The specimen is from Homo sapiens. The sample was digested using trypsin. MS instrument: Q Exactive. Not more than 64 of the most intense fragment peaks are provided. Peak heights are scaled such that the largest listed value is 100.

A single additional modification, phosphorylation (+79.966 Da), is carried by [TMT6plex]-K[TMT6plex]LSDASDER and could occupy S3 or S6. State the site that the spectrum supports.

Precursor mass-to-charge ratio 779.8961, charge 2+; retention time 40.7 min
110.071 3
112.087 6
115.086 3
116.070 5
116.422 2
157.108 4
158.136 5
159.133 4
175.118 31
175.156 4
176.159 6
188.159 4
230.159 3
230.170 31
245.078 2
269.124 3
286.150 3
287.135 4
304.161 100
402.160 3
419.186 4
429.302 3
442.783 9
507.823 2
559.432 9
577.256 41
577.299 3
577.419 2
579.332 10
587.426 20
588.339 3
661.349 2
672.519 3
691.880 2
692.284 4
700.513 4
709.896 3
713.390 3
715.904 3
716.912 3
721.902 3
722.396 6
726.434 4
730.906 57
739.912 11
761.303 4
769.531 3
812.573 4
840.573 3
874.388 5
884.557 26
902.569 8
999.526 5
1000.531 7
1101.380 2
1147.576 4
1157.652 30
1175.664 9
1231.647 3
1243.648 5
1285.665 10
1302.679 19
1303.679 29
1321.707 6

It is on S3, making the peptide [TMT6plex]-K[TMT6plex]LS[Phospho]DASDER. S3 accounts for y5 at 577.256 and y6 at 692.284, which S6 cannot do.

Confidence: confident, 99%
Explained peaks: immonium R-NH3 112.087, y1-H2O 157.108, y1 175.118, intact tag 230.170, int(DE) 245.078, y2-H2O 286.150, y2-NH3 287.135, y2 304.161, y3-NH3 402.160, y3 419.186, b4-H3PO4 2+ 442.783, a1 559.432, y5 577.256, b7-H3PO4 2+ 579.332, b1 587.426, a2 672.519, y6 692.284, b2 700.513, precursor-H3PO4 2+ 730.906, y7-H3PO4 761.303, b3-H3PO4 769.531, y8-H3PO4 874.388, b4-H3PO4 884.557, b7-H3PO4 1157.652